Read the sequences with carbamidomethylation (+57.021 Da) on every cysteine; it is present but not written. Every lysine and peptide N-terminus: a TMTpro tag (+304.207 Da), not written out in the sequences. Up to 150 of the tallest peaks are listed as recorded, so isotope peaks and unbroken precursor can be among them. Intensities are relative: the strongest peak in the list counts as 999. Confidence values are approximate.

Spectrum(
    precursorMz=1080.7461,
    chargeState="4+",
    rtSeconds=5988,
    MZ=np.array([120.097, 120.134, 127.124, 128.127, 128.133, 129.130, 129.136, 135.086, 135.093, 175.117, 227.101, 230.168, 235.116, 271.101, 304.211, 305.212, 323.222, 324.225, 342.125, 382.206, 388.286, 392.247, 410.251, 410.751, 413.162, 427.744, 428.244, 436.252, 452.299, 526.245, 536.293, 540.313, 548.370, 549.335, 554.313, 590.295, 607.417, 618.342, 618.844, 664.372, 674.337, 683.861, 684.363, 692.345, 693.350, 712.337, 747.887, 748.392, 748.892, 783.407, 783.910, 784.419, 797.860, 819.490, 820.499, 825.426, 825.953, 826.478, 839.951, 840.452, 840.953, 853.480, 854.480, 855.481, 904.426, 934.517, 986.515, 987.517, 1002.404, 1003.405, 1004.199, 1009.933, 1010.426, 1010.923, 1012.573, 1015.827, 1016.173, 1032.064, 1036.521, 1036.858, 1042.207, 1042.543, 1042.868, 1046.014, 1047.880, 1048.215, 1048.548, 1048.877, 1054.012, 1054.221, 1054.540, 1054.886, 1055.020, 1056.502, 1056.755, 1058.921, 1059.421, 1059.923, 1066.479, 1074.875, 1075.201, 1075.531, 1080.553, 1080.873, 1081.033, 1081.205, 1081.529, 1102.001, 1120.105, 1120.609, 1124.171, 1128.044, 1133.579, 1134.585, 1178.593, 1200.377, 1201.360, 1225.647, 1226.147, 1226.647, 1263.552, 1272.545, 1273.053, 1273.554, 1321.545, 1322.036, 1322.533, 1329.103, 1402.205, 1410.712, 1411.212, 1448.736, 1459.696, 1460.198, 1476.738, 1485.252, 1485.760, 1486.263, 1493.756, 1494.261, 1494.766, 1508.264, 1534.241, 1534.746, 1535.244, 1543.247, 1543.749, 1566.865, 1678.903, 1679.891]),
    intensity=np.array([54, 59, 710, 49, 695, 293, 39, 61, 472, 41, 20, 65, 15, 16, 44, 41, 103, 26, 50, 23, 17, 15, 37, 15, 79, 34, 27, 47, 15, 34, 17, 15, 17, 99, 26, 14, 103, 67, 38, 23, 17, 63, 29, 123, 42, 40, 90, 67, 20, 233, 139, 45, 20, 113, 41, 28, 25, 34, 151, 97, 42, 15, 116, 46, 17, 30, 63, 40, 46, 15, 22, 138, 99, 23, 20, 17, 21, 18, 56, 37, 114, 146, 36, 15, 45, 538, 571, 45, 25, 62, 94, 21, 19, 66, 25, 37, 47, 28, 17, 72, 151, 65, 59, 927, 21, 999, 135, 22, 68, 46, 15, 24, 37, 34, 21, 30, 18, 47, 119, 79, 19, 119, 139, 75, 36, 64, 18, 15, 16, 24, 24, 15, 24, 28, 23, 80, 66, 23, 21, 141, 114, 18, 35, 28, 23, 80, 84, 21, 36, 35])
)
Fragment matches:
y1: 175.117
y2: 607.417
y2^2: 304.211
y4: 819.490
y4^2: 410.251
y5: 934.517
y7: 1178.593
y11^2: 797.860
y15^2: 1058.921
y20^2: 1321.545
b1: 436.252
b2: 549.335
b5: 854.480
b5^2: 427.744
b8^2: 554.313
b9^2: 618.342
b10^2: 683.861
b11^2: 747.887
b12^2: 783.407
b13: 1678.903
b13^2: 839.951
y15-98^2: 1009.933
y16-98^2: 1066.479
y17-98^2: 1102.001
y20-98^2: 1272.545
y21-98^2: 1329.103
PED internal: 342.125
PGVQ internal: 382.206
PEDA internal: 413.162
PEDAI internal: 526.245
intact tag: 305.212
tag reporter: 127.124
tag reporter: 128.127
tag reporter: 128.133
tag reporter: 129.130
tag reporter: 129.136
y4^2 isotope: 410.751
b5^2 isotope: 428.244
b9^2 isotope: 618.844
b10^2 isotope: 684.363
b11^2 isotope: 748.392
b11^2 2nd isotope: 748.892
b12^2 isotope: 783.910
y4 isotope: 820.499
b13^2 isotope: 840.452
b13^2 2nd isotope: 840.953
b5 isotope: 855.481
y15-98^2 isotope: 1010.426
y15-98^2 2nd isotope: 1010.923
y15^2 isotope: 1059.421
y15^2 2nd isotope: 1059.923
y20-98^2 isotope: 1273.053
y20-98^2 2nd isotope: 1273.554
y20^2 isotope: 1322.036
y20^2 2nd isotope: 1322.533
Call: MLPHAPGVQMQAIPEDAIPEES(+79.97)GDEDEDDPDKR [99%]
Formula: C167[13C]14H286N43[15N]4O68PS2
Matched intensity: 39%
Bonds covered: 16 of 32
From protein: Histone deacetylase 1 (HDAC1, Q13547)
Taxon: Homo sapiens
Observed mass: 4318.955 Da
Order not shown by the fragments: P3-A5, P6-V8, P14-I18, P19-S22, G23-D26, E27-D28, P30-D31

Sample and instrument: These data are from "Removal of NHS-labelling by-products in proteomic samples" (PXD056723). Species in the dataset: Homo sapiens and Bos taurus. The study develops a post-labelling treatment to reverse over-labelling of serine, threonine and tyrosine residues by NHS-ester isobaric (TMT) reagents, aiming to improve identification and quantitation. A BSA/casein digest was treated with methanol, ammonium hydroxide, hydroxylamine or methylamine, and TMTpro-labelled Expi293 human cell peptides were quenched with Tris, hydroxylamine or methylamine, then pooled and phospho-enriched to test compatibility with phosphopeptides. The enzyme used for digestion was trypsin. Run on Orbitrap Ascend, fragmented with HCD.